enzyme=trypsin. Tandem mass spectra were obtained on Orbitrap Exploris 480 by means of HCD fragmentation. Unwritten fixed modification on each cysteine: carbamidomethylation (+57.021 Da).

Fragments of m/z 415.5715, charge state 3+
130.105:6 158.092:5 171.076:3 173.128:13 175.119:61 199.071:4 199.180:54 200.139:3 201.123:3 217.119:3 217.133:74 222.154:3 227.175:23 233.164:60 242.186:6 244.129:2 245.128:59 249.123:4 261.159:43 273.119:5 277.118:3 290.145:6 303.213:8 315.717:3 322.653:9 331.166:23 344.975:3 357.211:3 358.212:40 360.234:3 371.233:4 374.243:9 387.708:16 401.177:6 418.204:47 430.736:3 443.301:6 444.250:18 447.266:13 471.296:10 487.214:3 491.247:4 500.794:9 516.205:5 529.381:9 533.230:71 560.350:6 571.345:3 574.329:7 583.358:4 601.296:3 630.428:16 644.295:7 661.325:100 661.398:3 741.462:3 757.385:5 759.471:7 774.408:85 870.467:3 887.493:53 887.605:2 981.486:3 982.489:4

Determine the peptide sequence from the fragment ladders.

The neutral mass is 1243.693 Da for the 3+ precursor at m/z 415.5715.

y series, C-terminal end first, starting from the mass of water plus a proton (19.018):
y1 175.119: +156.101 = R
y2 290.145: +115.026 = D
y3 418.204: +128.059 = Q
y4 533.230: +115.026 = D
y5 661.325: +128.095 = K
y6 774.408: +113.083 = L/I
y7 887.493: +113.085 = L/I
Spacing between the final y ion and MH+: 357.21 = a stretch that the mass alone does not identify

b series | from N-terminus | start H+ (1.007):
b2 245.128: +244.121 = maybe F + P, or L/I + M; order not shown
b3 358.212: +113.084 = L/I
b4 471.296: +113.084 = L/I

From these steps alone: [244.121 Da]LLLKDQDR. Leu and Ile weigh the same, so both are written L.

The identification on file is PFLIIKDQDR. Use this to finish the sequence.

244.121 = PF (calculated 244.121)
Whole peptide: calculated 1243.692 Da, measured 1243.693.

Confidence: 99%
Fragment ions: 175.119 y1+, 290.145 y2+, 418.204 y3+, 533.230 y4+, 661.325 y5+, 331.166 y5++, 774.408 y6+, 387.708 y6++, 887.493 y7+, 444.250 y7++, 500.794 y8++, 574.329 y9++, 245.128 b2+, 358.212 b3+, 471.296 b4+, 158.092 y1-NH3+, 273.119 y2-NH3+, 401.177 y3-NH3+, 516.205 y4-NH3+, 644.295 y5-NH3+, 322.653 y5-NH3++, 757.385 y6-NH3+, 870.467 y7-NH3+, 217.133 a2+, 443.301 a4+, 199.180 int. LI-CO, 227.175 int. LI, 233.164 int. FL-CO, 242.186 int. IK, 244.129 int. KD, 261.159 int. FL, 357.211 int. IKD, 374.243 int. FLI, 487.214 int. KDQD